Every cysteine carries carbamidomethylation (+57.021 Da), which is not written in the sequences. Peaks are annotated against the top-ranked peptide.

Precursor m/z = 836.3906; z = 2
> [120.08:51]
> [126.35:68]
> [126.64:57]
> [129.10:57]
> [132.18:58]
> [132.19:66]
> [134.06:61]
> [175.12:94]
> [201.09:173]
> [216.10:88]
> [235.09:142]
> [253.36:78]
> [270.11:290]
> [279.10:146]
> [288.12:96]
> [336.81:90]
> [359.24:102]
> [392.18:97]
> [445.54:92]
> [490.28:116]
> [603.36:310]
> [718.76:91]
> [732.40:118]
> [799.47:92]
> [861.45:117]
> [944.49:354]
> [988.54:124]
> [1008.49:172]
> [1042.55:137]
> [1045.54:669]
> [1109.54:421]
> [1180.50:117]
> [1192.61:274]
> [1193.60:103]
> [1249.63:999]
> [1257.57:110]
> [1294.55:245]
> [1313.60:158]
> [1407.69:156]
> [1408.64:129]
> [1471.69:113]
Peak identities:
- 120.08: immonium F
- 175.12: y(1)
- 201.09: b(2)
- 216.10: internal SAG
- 270.11: b(3)-H2O
- 288.12: b(3)
- 359.24: y(3)
- 490.28: y(4)
- 603.36: y(5)
- 732.40: y(6)
- 861.45: y(7)
- 944.49: y(8)-CH4SO
- 1008.49: y(8)
- 1045.54: y(9)-CH4SO
- 1109.54: y(9)
- 1192.61: y(10)-CH4SO
- 1249.63: y(11)-CH4SO
- 1313.60: y(11)
- 1407.69: y(13)-CH4SO
- 1471.69: y(13)
Peptide call: AESAGFTM(+15.99)EELMALR
Probability correct: 99%
Next best: n/a
Monoisotopic mass: 1670.7644 Da | Share of listed intensity explained: 69% | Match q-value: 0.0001 | Organism: Trichoplusia ni | Residues whose order the peaks leave open: A1-E2, G5-F6, A13-L14

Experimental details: Species listed for the study: Spodoptera frugiperda and Trichoplusia ni. Experimental condition: strain: High Five; material: cells; extract: tryptic peptides, high pH reversed-phase prefractionated; method: MaxQuant Andromeda peak list, HCD FTMS. enzyme=trypsin. Note that fragments of known charge are reported as if singly charged.